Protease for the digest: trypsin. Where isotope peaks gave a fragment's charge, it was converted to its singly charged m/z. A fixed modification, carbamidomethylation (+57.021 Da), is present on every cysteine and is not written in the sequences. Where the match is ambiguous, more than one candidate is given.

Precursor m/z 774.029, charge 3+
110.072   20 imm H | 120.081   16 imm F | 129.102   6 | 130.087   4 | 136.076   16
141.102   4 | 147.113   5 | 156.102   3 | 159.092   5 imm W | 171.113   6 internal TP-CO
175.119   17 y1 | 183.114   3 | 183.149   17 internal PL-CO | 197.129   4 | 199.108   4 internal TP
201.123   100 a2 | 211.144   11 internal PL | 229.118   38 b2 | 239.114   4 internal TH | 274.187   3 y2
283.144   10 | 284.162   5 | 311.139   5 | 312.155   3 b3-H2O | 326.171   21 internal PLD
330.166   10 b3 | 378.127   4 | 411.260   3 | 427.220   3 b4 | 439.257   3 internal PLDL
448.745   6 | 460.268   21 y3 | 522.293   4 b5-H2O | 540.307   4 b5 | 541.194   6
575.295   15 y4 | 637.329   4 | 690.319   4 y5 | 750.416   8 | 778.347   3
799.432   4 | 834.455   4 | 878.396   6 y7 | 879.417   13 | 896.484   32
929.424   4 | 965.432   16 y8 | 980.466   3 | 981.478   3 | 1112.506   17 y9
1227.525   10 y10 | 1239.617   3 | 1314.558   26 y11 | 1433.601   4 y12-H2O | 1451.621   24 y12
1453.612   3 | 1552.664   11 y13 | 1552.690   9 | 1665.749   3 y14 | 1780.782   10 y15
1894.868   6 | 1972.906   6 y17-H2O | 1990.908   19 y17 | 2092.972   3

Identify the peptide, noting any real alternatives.
  DITPLDLTHSDFSTSDDWVR 99%